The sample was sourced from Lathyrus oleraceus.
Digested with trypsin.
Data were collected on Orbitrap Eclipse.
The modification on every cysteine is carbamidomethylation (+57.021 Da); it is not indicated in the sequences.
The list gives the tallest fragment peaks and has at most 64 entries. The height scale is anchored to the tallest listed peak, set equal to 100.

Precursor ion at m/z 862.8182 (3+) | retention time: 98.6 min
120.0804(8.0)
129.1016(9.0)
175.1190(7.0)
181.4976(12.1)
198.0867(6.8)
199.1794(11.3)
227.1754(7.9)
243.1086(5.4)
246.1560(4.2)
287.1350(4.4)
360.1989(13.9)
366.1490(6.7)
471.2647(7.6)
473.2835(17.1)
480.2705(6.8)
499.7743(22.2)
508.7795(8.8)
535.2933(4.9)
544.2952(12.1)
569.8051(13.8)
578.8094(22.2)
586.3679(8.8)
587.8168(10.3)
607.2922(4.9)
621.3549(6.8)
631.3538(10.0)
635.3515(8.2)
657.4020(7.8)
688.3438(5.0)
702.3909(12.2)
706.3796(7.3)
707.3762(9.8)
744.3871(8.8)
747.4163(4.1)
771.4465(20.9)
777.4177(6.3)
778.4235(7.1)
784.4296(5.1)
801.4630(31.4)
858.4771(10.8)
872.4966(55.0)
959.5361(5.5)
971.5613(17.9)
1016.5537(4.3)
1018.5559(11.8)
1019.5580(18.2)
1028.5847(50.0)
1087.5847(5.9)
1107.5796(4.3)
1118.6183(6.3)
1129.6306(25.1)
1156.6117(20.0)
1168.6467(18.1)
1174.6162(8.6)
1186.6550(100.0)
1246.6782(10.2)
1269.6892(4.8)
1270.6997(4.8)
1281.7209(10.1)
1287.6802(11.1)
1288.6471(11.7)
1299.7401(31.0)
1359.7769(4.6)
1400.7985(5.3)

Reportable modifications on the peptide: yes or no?
No modifications to list.

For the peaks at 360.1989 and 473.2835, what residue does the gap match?
Measured gap 113.0846 versus residue mass 113.0841: a match to leucine or isoleucine (L/I).

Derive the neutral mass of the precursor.
M = (m/z − 1.00728) × 3 = 2585.433 Da.

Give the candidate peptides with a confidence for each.
NGAKLFAVGTGASLIGTGVTNALINAR
Posterior probability: 0.99

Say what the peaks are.
120.0804: immonium F
175.1190: y1
199.1794: internal-LI-CO
227.1754: internal-LI
243.1086: b3
246.1560: y2
287.1350: internal-TNA
360.1989: y3
471.2647: b10-H2O²⁺
473.2835: y4
480.2705: b10²⁺
499.7743: b11-H2O²⁺
508.7795: b11²⁺
535.2933: b12-H2O²⁺
544.2952: b12²⁺
578.8094: b13-H2O²⁺
586.3679: y5
587.8168: b13²⁺
631.3538: b6
635.3515: b14-H2O²⁺
657.4020: y6
702.3909: b7
771.4465: y7
784.4296: b8-NH3
801.4630: b8
858.4771: b9
872.4966: y8
959.5361: b10
971.5613: y9
1016.5537: b11
1028.5847: y10
1087.5847: b12
1129.6306: y11
1156.6117: b13-H2O
1168.6467: y12-H2O
1174.6162: b13
1186.6550: y12
1269.6892: b14-H2O
1270.6997: b14-H2O isotope
1281.7209: y13-H2O
1299.7401: y13
1400.7985: b15

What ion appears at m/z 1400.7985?
Assignment for m/z 1400.7985: b15, i.e. the first 15 residues (NGAKLFAVGTGASLI), charge 1+.

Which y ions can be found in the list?
y1, y2, y3, y4, y5, y6, y7, y8, y9, y10, y11, y12 and y13.